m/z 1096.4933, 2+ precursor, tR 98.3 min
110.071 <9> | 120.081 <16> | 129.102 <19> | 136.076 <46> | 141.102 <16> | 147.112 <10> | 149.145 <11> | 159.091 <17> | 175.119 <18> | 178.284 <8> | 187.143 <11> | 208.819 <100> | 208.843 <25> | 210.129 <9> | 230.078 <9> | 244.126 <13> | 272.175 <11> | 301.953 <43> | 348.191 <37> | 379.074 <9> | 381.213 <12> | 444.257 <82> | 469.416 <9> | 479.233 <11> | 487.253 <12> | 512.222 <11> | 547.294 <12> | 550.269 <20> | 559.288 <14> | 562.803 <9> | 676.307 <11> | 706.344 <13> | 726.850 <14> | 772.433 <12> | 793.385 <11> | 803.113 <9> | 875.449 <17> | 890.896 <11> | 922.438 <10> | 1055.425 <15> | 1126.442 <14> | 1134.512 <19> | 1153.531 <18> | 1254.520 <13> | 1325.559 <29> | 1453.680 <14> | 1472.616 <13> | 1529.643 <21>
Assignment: ALYMALGFAQANFNNDM[Oxidation]ER
P(correct): 90%
PTMs: oxidation on M17
Formula: C95H142N26O30S2
Explained intensity: 27%
Bonds covered: 9 of 18
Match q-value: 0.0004
Source protein: Importin subunit beta-1 (KPNB1, Q9FJD4)
Taxon: Arabidopsis thaliana
Order not fixed by the main ion series: A1-Y3, Q10-A11, N12-E18
Marked peaks:
imm(Y) 136.076
b3 348.191
y11 1325.559
y13 1529.643
b5 550.269
y1 175.119
imm(F) 120.081
y8 1055.425
y12 1472.616
y10 1254.520
b4 479.233

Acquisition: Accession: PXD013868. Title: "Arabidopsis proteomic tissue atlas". The sample was prepared from Arabidopsis thaliana. Sample conditions: strain: Columbia-0; genotype: wild type. The proteins were cleaved with trypsin. MS2 spectra: HCD, acquired on Q Exactive HF.